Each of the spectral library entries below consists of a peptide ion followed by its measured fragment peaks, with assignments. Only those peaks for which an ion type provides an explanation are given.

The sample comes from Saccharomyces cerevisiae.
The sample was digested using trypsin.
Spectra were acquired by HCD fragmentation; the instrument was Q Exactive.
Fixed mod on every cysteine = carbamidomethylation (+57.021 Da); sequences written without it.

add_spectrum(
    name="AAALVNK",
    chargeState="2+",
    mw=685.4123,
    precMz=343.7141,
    peaks=[(72.08, 160, "immonium V"), (84.08, 125, "immonium K-NH3"), (86.10, 164, "immonium L/I"), (115.09, 999, "a2+"), (129.10, 191, "y1-H2O+"), (130.09, 48, "y1-NH3+"), (143.08, 743, "b2+"), (147.11, 84, "y1+"), (157.13, 112, "internal AL-CO"), (185.13, 149, "internal AL"), (185.16, 21, "internal LV-CO"), (213.16, 18, "internal LV"), (214.12, 141, "b3+"), (237.16, 22, "y4++"), (243.15, 40, "y2-H2O+"), (244.13, 61, "y2-NH3+"), (256.17, 30, "internal AAL"), (261.16, 317, "y2+"), (272.68, 28, "y5++"), (284.20, 46, "internal ALV"), (299.21, 16, "a4+"), (308.19, 26, "y6++"), (327.20, 17, "b4+"), (355.24, 18, "internal AALV"), (360.22, 274, "y3+"), (398.24, 21, "internal ALVN"), (473.31, 181, "y4+"), (527.32, 18, "y5-NH3+"), (544.35, 542, "y5+"), (615.38, 135, "y6+")]
)
Probability: 99%

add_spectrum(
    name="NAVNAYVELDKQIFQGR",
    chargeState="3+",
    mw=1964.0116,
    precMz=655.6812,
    peaks=[(136.08, 498, "immonium Y"), (158.09, 748, "a2+"), (175.12, 117, "y1+"), (186.09, 615, "b2+"), (268.13, 142, "b3-NH3+"), (285.16, 586, "b3+"), (342.20, 457, "internal VEL"), (349.15, 246, "internal NAY"), (392.18, 102, "internal YVE"), (507.27, 183, "y4+"), (600.31, 277, "b11-H2O++"), (666.87, 225, "y11++"), (673.33, 234, "b12++"), (739.38, 129, "y12-H2O++"), (748.40, 725, "y6+"), (783.92, 381, "y13++"), (832.43, 164, "y14-NH3++"), (840.94, 999, "y14++"), (876.50, 245, "y7+"), (890.47, 673, "y15++"), (890.97, 800, "y15++ 13C"), (991.53, 241, "y8+"), (1104.62, 199, "y9+"), (1233.66, 287, "y10+"), (1332.72, 262, "y11+")]
)
Probability: 99%

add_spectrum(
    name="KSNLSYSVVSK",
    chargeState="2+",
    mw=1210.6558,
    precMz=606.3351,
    peaks=[(84.08, 572, "immonium K-NH3"), (86.10, 999, "immonium L/I"), (101.11, 69, "a1+"), (129.10, 824, "y1-H2O+"), (130.09, 103, "y1-NH3+"), (136.08, 306, "immonium Y"), (147.11, 270, "y1+"), (216.14, 141, "b2+"), (234.15, 381, "y2+"), (313.15, 50, "b3-NH3+"), (333.21, 139, "y3+"), (431.23, 40, "b8-H2O++"), (478.23, 55, "internal NLSY"), (597.33, 104, "parent-H2O++"), (597.83, 268, "parent-NH3++"), (682.38, 69, "y6+"), (769.42, 169, "y7+"), (861.44, 51, "b8-H2O+"), (879.46, 170, "b8+"), (882.50, 70, "y8+"), (978.53, 133, "b9+"), (996.54, 101, "y9+"), (1065.55, 93, "b10+"), (1083.57, 358, "y10+")]
)
Probability: 99%

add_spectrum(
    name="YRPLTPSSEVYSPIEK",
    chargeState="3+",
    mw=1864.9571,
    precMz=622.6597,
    peaks=[(129.10, 144, "y1-H2O+"), (130.09, 67, "y1-NH3+"), (136.08, 444, "immonium Y"), (147.11, 140, "y1+"), (258.15, 113, "y2-H2O+"), (303.15, 66, "b2-NH3+"), (320.17, 165, "b2+"), (340.19, 104, "internal PIE"), (401.17, 76, "internal PSSE"), (486.29, 355, "y4+"), (507.26, 142, "b9-H2O++"), (530.31, 111, "b4+"), (573.33, 369, "y5+"), (613.35, 163, "b5-H2O+"), (618.32, 200, "y11++"), (631.36, 709, "b5+"), (718.38, 103, "y6-H2O+"), (736.39, 999, "y6+"), (797.43, 89, "b7-H2O+"), (815.45, 236, "b7+"), (835.46, 315, "y7+"), (884.46, 102, "b8-H2O+"), (902.47, 129, "b8+"), (1031.52, 823, "b9+"), (1051.53, 122, "y9+"), (1130.59, 117, "b10+")]
)
Probability: 99%